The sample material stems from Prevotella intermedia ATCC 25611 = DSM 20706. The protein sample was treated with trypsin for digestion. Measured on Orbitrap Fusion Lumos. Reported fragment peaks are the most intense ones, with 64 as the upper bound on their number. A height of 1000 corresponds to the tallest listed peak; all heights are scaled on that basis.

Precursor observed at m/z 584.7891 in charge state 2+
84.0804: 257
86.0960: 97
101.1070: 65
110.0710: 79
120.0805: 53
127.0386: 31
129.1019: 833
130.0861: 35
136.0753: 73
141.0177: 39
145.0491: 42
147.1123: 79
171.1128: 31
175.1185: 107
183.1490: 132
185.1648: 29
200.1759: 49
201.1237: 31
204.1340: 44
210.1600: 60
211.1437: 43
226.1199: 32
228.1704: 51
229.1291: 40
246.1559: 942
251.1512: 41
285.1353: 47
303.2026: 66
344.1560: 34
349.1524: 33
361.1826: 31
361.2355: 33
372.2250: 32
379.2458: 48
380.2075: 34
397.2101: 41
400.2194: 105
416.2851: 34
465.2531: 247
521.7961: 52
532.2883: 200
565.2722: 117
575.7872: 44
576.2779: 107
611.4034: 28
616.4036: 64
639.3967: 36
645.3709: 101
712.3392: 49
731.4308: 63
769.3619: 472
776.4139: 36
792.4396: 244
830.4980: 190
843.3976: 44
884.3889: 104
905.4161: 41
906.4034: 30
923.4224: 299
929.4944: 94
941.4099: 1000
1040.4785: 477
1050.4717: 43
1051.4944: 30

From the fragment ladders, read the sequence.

For precursor m/z 584.7891 and charge 2+: neutral mass 1167.564 Da.

y ions read from the C-terminal end; the starting point is water plus a proton (19.018):
y1 175.1185: +156.1007 = R
y2 246.1559: +71.0374 = A
y3 361.1826: +115.0267 = D
y5 565.2722: +204.0896 = a gap consistent with F + G
y6 712.3392: +147.0670 = F
y7 769.3619: +57.0227 = G
y8 884.3889: +115.0270 = D
y9 941.4099: +57.0210 = G
y10 1040.4785: +99.0686 = V
How far from the last y ion to MH+? 128.09 = K

b series read N-terminus first; origin at a proton (1.007):
b2 228.1704: +227.1631 = a gap consistent with K + V
b4 400.2194: +172.0490 = a gap consistent with D + G
b(n) 923.4224: +523.2030 = unidentified residues
The gap from the last b ion to the whole peptide (MH+, less water) is 227.14, which corresponds to a gap consistent with A + R, or L/I + N, or Q + V

So far the sequence reads KVGDGF[204.0896 Da]DAR, with masses in place of the unread parts.

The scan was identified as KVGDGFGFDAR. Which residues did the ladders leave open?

204.0896: GF, 204.090 by calculation
Its calculated mass is 1167.567 Da, and the precursor gives 1167.564.

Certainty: secure, 99%
Explained peaks: 941.4099 is y9, 246.1559 is y2, 1040.4785 is y10, 769.3619 is y7, 923.4224 is b9, 84.0804 is K-NH3 immonium, 565.2722 is y5, 175.1185 is y1, 576.2779 is prec-NH3^2+, 400.2194 is b4, 884.3889 is y8, 101.1070 is a1, 210.1600 is b2-H2O, 120.0805 is F immonium, 228.1704 is b2, 200.1759 is a2, 712.3392 is y6, 575.7872 is prec-H2O^2+, 211.1437 is b2-NH3, 905.4161 is b9-H2O, 229.1291 is y2-NH3, 344.1560 is y3-NH3, 372.2250 is a4, 361.1826 is y3, 906.4034 is b9-NH3